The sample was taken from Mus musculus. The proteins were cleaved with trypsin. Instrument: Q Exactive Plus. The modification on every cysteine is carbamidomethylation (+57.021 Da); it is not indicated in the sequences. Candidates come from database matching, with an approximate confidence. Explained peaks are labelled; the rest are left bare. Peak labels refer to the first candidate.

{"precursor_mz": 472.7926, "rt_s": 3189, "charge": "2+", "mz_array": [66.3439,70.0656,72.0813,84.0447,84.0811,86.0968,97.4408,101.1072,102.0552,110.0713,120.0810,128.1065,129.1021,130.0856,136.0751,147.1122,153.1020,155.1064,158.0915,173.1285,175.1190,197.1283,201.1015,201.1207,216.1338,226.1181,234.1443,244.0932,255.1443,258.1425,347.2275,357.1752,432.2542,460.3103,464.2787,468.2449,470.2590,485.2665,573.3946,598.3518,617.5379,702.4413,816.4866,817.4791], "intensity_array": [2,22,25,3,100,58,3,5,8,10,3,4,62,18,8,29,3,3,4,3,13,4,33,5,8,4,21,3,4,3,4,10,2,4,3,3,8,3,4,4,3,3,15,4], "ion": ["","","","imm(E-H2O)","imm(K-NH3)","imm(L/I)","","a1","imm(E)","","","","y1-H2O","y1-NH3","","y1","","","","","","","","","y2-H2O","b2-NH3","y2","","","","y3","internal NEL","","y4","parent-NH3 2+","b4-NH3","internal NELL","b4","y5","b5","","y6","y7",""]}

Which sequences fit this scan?
KNELLLSK
Estimated confidence: 0.99

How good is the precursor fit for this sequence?
From the calculated m/z, 472.7924, an error of +0.4 ppm follows.

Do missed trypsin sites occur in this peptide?
Missed sites: 1, after K1.

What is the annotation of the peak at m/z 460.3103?
It is y4 at m/z 460.3103: the last 4 residues (LLSK), charge 1+.

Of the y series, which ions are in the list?
y1, y2, y3, y4, y5, y6 and y7.